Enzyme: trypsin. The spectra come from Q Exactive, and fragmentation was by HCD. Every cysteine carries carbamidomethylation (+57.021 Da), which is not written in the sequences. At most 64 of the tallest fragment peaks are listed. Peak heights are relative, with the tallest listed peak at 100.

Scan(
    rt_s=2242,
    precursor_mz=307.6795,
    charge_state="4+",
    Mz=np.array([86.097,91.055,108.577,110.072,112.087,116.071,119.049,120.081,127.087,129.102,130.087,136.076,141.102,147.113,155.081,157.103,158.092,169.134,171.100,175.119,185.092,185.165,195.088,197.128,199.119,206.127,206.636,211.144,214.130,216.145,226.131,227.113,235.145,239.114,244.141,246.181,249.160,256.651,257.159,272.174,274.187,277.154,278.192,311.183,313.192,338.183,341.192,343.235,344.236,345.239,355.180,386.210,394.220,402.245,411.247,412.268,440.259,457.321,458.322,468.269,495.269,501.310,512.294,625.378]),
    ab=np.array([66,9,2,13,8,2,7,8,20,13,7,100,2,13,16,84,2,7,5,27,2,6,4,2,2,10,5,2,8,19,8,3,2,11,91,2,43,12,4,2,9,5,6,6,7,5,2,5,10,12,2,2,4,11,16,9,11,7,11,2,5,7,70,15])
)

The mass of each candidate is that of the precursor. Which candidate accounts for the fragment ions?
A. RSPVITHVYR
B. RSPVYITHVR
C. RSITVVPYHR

B. b and y ions matched: 6 for A, 12 for B and 2 for C.

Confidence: 99%
Peak assignments: 86.097 immonium L/I | 110.072 immonium H | 112.087 immonium R-NH3 | 136.076 immonium Y | 158.092 y1-NH3 | 169.134 int PV-CO | 171.100 b3(2+) | 175.119 y1 | 185.092 int SP | 197.128 int PV | 206.127 y3(2+) | 216.145 a2 | 226.131 b2-H2O | 227.113 b2-NH3 | 239.114 int TH | 244.141 b2 | 249.160 int YI-CO | 256.651 y4(2+) | 257.159 y2-NH3 | 274.187 y2 | 277.154 int YI | 313.192 y5(2+) | 338.183 int THV | 341.192 b3 | 386.210 y6-NH3(2+) | 394.220 y3-NH3 | 411.247 y3 | 412.268 a4 | 440.259 b4 | 495.269 y4-NH3 | 512.294 y4 | 625.378 y5